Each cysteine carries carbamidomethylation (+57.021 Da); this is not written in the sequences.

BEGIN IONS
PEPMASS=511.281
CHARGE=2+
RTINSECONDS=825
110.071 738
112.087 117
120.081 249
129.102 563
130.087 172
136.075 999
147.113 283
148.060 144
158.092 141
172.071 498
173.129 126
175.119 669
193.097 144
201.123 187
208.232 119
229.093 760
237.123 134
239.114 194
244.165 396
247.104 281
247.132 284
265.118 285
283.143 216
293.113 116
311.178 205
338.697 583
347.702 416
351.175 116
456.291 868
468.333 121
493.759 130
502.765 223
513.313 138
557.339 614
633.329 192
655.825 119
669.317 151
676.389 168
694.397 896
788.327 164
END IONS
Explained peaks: y(1) (175.12) | y(4) (456.29) | y(5) (557.34) | y(6) (694.40) | y(6)^2+ (347.70) | b(2) (172.07) | b(3) (229.09) | y(1)-17 (158.09) | y(6)-18 (676.39) | y(6)-18^2+ (338.70) | precursor-17^2+ (502.77) | internal HT (239.11) | internal GGVH (351.18) | Imm-H (110.07) | Imm-R-17 (112.09)
ID: NGGVHTPALR (prob. 99%)
Elemental formula: C43H72N16O13
Theoretical neutral mass: 1020.5465 Da
Intensity explained: 54%
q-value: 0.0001
Precursor neutral mass: 1020.547 Da
Order not shown by the fragments: N1-G2, P7-L9

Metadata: Cleaved with trypsin. The fragmentation method was HCD, and the measurements were made on Q Exactive.